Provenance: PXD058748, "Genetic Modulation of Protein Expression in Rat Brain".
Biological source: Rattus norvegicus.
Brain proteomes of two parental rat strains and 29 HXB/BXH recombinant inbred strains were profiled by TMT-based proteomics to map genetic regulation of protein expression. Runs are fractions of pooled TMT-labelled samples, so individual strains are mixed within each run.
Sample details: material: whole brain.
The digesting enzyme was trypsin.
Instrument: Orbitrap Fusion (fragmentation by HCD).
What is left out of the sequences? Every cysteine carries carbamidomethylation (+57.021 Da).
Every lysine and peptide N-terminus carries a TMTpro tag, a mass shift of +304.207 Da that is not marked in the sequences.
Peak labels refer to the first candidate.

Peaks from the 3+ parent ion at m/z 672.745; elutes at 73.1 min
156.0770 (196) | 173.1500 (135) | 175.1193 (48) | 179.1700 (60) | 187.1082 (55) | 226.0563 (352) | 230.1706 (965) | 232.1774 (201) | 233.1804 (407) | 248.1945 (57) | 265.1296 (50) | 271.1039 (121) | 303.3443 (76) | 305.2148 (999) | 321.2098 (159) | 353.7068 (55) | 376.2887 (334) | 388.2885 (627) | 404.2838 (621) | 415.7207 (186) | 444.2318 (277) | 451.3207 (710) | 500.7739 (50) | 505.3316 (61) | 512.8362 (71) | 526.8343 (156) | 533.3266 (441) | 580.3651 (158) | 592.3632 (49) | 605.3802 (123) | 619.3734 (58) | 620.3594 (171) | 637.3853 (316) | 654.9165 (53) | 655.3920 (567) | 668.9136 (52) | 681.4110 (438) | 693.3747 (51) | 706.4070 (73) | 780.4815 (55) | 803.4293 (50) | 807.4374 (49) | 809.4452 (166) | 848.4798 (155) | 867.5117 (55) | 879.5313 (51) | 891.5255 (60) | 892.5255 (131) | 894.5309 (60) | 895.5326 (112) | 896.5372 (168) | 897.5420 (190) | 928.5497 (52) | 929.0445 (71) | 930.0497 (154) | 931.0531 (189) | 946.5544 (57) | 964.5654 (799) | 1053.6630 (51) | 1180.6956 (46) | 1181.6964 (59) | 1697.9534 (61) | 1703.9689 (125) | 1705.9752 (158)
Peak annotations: 451.32 -> y1; 580.37 -> y2; 681.41 -> y3; 780.48 -> y4; 867.51 -> y5; 964.57 -> y6; 404.28 -> b1; 533.33 -> b2; 620.36 -> b3; 526.83 -> b4^2; 946.55 -> y6-H2O; 376.29 -> a1; 505.33 -> a2; 592.36 -> a3; 305.21 -> tag ion
Plausible peptides:
- VESKPSVTEK, secure
Modifications: only the fixed ones
Molecular formula: C71[13C]21H157N15[15N]6O27
Calculated monoisotopic mass: 2015.2084 Da
Share of listed intensity explained: 40%
Cleavages seen: 9 of 9
Protein's organism: Rattus norvegicus
Residues the ladder does not order: none